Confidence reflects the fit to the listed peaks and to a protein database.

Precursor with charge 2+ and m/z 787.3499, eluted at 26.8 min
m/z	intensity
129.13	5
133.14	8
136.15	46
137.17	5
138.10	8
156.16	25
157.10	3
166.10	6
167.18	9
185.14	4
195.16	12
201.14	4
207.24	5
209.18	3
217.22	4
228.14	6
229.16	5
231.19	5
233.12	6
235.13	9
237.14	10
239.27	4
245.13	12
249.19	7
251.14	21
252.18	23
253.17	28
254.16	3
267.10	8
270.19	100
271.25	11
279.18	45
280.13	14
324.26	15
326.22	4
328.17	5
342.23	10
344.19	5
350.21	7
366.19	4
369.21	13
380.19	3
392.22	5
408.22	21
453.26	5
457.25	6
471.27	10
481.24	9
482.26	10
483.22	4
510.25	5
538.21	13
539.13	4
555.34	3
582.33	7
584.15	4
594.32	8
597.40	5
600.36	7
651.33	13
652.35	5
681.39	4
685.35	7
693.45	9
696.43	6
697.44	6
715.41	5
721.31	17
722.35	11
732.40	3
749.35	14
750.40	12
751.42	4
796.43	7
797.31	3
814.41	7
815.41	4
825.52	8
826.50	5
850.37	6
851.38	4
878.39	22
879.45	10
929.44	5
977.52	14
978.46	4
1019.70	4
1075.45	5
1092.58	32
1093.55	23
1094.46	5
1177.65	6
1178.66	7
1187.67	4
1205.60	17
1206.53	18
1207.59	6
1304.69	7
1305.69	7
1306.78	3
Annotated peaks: y1 133.14 | a2 251.14 | y2-H2O 252.18 | y2-NH3 253.17 | y2 270.19 | b2 279.18 | y3 369.21 | a3 380.19 | b3 408.22 | y4 482.26 | y4 isotope 483.22 | b4 555.34 | b5-H2O 594.32 | y5 597.40 | y6 696.43 | b12++ or a6 721.31 | b6 749.35 | y7 825.52 | a7 850.37 | b7 878.39 | b7 isotope 879.45 | b8 977.52 | b8 isotope 978.46 | y9 1019.70 | b9 1092.58 | b9 isotope 1093.55 | b10-H2O 1187.67 | b10 1205.60 | b11 1304.69
Peptide: YDEFGHEVDLVHN
Match probability: 99%
Mods: none
Matched intensity: 47%
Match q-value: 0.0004
Protein match: Hexamerin 70b (Hex70b, Q6J4Q1)
Measured neutral mass: 1572.685 Da

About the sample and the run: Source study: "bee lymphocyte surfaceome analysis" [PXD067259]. Sample source (organism): Apis mellifera. Conditions of this sample: material: hemocytes; extract: cell-surface tryptic shaving peptides. Proteolysis: trypsin. Recorded with HCD fragmentation (instrument: Orbitrap Exploris 240). Low-resolution MS/MS; allow 0.5 m/z on fragment masses.